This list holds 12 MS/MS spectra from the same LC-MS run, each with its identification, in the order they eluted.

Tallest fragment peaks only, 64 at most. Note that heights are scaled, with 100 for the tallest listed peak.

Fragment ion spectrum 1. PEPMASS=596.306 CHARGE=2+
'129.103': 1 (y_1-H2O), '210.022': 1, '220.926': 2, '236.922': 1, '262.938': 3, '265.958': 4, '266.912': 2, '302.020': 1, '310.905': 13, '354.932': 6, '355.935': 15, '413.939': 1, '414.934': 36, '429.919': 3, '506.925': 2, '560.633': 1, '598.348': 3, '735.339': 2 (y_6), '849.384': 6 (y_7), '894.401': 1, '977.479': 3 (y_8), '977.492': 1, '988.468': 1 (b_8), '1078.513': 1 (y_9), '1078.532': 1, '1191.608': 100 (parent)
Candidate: ITKNC[Carbamidomethyl]EIEGK
ID confidence: 90%
Other contenders: -
Modifications: carbamidomethylation on C5; Calculated mass: 1190.5965 Da; Protein match: Elongation factor G (fusA, Q3K5Y5); Location: 495-504; Species: Pseudomonas fluorescens; Observed mass: 1190.597 Da; Order not shown by the fragments: C5-E8, G9-K10

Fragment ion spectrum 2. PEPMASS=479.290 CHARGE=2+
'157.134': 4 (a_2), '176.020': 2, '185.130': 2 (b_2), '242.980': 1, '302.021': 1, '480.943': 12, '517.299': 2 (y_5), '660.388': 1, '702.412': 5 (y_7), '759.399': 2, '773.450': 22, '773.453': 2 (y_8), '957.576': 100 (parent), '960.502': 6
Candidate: AIAGKIEAGK
ID confidence: 90%
Other contenders: -
Modifications: none; Calculated mass: 956.5655 Da; Protein match: Large ribosomal subunit protein uL1 (rplA, C3K2Y6); Location: 10-19; Species: Pseudomonas fluorescens; Observed mass: 956.565 Da; Order not shown by the fragments: A1-I2, G4-K5, I6-K10

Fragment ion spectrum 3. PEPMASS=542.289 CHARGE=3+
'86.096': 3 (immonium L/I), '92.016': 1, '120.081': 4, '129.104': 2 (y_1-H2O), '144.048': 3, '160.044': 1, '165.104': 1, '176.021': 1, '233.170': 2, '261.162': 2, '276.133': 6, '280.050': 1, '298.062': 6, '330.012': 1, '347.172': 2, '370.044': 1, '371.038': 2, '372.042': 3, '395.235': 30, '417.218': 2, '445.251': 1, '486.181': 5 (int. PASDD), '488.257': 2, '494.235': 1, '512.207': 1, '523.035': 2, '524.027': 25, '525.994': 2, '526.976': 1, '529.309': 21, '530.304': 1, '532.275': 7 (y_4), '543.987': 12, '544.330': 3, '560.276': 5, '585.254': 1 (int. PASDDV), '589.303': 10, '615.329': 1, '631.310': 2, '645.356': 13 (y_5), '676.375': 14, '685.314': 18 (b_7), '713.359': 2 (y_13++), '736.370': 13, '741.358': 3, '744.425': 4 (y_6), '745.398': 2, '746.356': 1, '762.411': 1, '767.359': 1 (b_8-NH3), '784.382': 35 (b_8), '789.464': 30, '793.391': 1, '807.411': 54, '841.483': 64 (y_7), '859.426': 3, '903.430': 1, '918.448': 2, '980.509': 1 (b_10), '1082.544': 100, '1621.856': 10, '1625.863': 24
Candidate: AKPASDDVPVLQEQK
ID confidence: 90%
Other contenders: -
Modifications: none; Calculated mass: 1623.8468 Da; Observed mass: 1623.845 Da; Order not shown by the fragments: A1-K2, P3-D7, Q12-K15
Another precursor seems to contribute: FQAFATGQGR, 2+, precursor 541.77. Ions: b_2 276.133, b_3 347.172, y_4 417.218, y_6 589.303, y_7 736.370, y_8 807.411

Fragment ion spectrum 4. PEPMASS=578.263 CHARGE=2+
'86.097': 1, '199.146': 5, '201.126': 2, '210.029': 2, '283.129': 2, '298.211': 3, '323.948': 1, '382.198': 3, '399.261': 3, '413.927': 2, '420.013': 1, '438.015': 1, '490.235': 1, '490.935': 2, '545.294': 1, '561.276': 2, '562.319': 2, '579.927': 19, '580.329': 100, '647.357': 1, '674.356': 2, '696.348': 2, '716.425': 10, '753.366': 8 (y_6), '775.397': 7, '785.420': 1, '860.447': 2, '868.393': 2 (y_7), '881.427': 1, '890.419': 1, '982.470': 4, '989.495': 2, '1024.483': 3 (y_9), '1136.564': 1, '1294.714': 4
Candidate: MGVDPEHGWK
ID confidence: 90%
Other contenders: -
Modifications: none; Calculated mass: 1154.5179 Da; Protein match: DNA topoisomerase 1 (topA, Q3K9E1); Location: 78-87; Species: Pseudomonas fluorescens; Observed mass: 1154.511 Da; Order not shown by the fragments: G2-V3, P5-K10

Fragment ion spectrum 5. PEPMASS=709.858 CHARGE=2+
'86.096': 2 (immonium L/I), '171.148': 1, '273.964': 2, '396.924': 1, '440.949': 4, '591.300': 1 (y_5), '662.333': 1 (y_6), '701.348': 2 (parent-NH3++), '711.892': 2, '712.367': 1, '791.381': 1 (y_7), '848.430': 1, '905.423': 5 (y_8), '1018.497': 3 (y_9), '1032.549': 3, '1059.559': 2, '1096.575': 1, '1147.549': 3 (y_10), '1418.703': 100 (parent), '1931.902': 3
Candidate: SAIELNEALHAHN
ID confidence: 90%
Other contenders: -
Modifications: none; Calculated mass: 1417.6950 Da; Observed mass: 1417.701 Da; Order not shown by the fragments: S1-I3, L9-N13

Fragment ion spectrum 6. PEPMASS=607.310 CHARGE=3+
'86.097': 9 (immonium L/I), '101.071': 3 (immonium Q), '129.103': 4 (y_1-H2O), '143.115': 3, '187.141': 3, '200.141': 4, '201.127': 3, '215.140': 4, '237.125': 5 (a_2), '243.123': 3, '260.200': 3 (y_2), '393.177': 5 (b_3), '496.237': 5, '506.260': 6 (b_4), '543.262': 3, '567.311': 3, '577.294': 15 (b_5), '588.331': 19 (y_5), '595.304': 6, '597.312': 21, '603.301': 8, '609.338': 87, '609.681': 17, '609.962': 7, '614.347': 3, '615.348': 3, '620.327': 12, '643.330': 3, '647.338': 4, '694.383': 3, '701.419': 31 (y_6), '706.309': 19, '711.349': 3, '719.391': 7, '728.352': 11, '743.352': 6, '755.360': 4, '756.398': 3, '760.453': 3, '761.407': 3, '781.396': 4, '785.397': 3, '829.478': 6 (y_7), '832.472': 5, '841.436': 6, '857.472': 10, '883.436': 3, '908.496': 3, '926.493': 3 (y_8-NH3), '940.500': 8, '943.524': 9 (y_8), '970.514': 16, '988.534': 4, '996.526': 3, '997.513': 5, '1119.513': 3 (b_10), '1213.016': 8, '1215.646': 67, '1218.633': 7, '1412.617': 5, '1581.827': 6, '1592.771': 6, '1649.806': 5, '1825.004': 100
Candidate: TYQLADGQNQLNVDLK
ID confidence: 99%
Other contenders: -
Modifications: none; Calculated mass: 1818.9112 Da; Protein match: Membrane protein insertase YidC (yidC, C3K1G2); Location: 159-174; Species: Pseudomonas fluorescens; Observed mass: 1818.908 Da; Order not shown by the fragments: T1-Q3, D6-Q8, N12-D14, L15-K16

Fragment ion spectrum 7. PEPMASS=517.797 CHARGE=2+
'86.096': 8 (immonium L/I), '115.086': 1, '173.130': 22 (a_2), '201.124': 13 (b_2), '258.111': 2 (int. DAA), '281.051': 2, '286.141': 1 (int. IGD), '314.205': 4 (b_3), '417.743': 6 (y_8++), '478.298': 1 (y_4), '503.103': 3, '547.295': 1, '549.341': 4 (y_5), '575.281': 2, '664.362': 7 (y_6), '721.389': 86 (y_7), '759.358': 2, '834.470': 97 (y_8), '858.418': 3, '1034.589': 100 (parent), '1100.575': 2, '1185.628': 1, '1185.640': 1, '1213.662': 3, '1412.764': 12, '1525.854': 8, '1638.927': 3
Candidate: SLIGDAAFLK
ID confidence: 99%
Other contenders: -
Modifications: none; Calculated mass: 1033.5808 Da; Observed mass: 1033.579 Da; Order not shown by the fragments: S1-L2, A7-K10

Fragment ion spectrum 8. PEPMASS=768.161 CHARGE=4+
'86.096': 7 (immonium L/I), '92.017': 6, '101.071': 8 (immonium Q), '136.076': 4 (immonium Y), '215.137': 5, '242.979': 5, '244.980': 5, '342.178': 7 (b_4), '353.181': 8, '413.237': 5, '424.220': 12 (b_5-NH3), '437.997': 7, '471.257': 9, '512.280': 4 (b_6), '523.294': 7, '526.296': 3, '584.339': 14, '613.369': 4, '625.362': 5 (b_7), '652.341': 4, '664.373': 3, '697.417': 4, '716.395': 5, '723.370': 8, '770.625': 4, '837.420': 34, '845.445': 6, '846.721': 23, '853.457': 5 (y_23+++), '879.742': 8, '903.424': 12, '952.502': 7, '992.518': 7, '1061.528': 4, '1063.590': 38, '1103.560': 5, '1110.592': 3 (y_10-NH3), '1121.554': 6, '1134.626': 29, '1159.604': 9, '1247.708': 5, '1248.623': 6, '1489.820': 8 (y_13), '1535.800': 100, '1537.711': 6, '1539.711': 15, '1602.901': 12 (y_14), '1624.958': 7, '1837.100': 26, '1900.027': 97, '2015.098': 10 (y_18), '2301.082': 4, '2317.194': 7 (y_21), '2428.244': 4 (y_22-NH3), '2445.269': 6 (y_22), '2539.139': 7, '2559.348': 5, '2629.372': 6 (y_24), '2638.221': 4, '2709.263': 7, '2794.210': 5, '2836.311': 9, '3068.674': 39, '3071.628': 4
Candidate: VGGQVALQGNMDPTVLYAKPEAIRTEVGR
ID confidence: 90%
Other contenders: -
Modifications: none; Calculated mass: 3068.6077 Da; Protein match: Uroporphyrinogen decarboxylase (hemE, C3KBH3); Location: 283-311; Species: Pseudomonas fluorescens; Observed mass: 3068.615 Da; Order not shown by the fragments: V1-Q4, G9-M11, D12-V15, Y17-R29
Another precursor seems to contribute: ASQLAILNANYISR, 2+, precursor 767.42. Ions: b_5 471.257, b_6 584.339, y_5 652.341, y_7 837.420, y_9 1063.590, y_10 1134.626, y_11 1247.708

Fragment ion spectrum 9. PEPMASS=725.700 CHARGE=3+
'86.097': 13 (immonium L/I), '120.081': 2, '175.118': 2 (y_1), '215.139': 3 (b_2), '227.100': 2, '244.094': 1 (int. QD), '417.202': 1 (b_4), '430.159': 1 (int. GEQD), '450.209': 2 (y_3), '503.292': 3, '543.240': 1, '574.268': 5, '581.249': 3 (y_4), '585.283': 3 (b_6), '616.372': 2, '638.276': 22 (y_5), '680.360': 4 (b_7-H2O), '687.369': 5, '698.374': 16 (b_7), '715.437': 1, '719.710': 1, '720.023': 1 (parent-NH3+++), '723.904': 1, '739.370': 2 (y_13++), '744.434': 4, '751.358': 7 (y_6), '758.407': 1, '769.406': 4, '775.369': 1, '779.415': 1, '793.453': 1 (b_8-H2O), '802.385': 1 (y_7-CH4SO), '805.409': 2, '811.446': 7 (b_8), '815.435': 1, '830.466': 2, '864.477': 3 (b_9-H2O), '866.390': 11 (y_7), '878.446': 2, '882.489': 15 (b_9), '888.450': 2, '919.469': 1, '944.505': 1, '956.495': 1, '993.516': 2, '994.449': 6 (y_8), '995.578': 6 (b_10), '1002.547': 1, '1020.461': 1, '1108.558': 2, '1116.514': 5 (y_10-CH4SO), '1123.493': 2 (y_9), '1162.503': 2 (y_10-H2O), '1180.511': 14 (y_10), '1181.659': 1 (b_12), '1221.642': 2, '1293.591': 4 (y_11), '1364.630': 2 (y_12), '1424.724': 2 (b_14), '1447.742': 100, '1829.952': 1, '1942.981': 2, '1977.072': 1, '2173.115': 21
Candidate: LTDSPAILAIGEQDLGMQM[Oxidation]R
ID confidence: 90%
Other contenders: LTDSPAILAIGEQDLGM[Oxidation]QMR - 10%
Modifications: oxidation on M19; Calculated mass: 2174.0711 Da; Protein match: Chaperone protein HtpG (htpG, C3K6N7); Location: 541-560; Species: Pseudomonas fluorescens; Observed mass: 2174.078 Da; Order not shown by the fragments: L1-T2, D3-S4, P5-A6, Q18-M19

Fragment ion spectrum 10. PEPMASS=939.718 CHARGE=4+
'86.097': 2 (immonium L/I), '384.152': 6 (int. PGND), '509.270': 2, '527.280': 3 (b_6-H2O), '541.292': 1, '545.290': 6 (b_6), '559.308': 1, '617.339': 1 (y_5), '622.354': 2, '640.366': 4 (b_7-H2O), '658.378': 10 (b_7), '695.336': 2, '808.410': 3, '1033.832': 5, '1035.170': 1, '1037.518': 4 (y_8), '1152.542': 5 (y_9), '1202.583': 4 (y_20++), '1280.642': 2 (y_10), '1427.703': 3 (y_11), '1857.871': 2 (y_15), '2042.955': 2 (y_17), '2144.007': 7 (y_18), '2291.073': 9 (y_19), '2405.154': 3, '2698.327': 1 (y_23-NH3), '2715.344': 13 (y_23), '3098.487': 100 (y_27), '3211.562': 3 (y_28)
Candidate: VASSSLIPGNDPTLLFTNAGMNQFKDC[Carbamidomethyl]FLGQEKR
ID confidence: 90%
Other contenders: -
Modifications: carbamidomethylation on C27; Calculated mass: 3754.8447 Da; Protein match: Alanine--tRNA ligase (alaS, Q3K892); Location: 22-55; Species: Pseudomonas fluorescens; Observed mass: 3754.843 Da; Order not shown by the fragments: V1-L6, P8-D11, P12-L14, N18-A19, G20-Q23, C27-L29, G30-R34

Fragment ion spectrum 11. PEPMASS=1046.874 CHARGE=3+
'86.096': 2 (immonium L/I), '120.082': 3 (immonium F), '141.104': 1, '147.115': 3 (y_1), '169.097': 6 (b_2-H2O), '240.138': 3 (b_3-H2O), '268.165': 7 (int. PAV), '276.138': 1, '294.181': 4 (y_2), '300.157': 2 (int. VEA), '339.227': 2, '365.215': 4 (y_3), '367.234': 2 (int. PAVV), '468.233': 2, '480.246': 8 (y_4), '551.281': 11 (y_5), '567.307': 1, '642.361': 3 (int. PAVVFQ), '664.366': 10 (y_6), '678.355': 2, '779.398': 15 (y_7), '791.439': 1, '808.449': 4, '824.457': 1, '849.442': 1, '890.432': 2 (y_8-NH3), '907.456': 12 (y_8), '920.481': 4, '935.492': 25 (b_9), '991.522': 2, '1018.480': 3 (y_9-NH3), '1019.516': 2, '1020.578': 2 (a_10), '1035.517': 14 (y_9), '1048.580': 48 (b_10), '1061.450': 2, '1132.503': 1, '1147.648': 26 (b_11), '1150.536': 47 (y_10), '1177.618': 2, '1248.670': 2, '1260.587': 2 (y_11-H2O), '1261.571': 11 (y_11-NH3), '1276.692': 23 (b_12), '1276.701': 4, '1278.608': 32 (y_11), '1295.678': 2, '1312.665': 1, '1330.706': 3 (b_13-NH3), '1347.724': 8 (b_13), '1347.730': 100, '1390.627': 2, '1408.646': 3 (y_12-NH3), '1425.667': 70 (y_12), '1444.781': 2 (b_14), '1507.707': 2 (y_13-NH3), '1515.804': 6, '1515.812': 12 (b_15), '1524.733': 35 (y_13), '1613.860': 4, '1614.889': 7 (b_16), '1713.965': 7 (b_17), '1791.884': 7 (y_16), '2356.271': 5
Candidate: VSAVALEHQIVEAPAVVFQDQQDLADAFK
ID confidence: 99%
Other contenders: -
Modifications: none; Calculated mass: 3137.6033 Da; Observed mass: 3137.600 Da; Order not shown by the fragments: V1-Q9

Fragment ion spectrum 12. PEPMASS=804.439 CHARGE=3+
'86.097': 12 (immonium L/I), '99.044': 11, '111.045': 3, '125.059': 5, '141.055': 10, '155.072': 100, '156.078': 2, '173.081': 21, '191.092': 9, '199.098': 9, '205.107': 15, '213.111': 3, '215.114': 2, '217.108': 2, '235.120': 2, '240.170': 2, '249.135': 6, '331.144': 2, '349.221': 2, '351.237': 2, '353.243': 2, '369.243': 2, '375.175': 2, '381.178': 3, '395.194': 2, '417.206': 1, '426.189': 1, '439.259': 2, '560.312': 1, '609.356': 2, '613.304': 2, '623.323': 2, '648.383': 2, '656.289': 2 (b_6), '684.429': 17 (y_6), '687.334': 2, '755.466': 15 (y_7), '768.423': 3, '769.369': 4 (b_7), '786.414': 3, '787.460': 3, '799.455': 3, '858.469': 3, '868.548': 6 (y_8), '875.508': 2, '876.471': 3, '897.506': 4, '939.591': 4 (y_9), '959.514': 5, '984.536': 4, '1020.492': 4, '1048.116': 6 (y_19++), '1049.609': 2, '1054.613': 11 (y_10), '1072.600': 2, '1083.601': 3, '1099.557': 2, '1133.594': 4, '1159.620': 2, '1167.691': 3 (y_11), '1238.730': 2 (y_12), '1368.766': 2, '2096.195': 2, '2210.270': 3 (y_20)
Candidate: NSDPLEIFEKALDAIAPLVEVK
ID confidence: 99%
Other contenders: -
Modifications: none; Calculated mass: 2410.2995 Da; Protein match: Small ribosomal subunit protein uS7 (rpsG, C3K2Y0); Location: 55-76; Species: Pseudomonas fluorescens; Observed mass: 2410.295 Da; Order not shown by the fragments: N1-S2, P4-E6, F8-K10, P17-K22

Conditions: Sample species: Pseudomonas fluorescens. Cultures grown 24 h in BHI broth, pelleted; whole-cell lysates urea-denatured, cysteines alkylated with iodoacetamide, trypsin digested; nanoLC-MS/MS on TripleTOF 6600 with information-dependent acquisition, ProteinPilot search against UniProt P. fluorescens. Conditions of this sample: material: cells; medium: BHI broth; time: 24 h growth; extract: whole-cell lysate, tryptic digest. Proteins were proteolysed with trypsin. Mass spectrometer: TripleTOF 6600.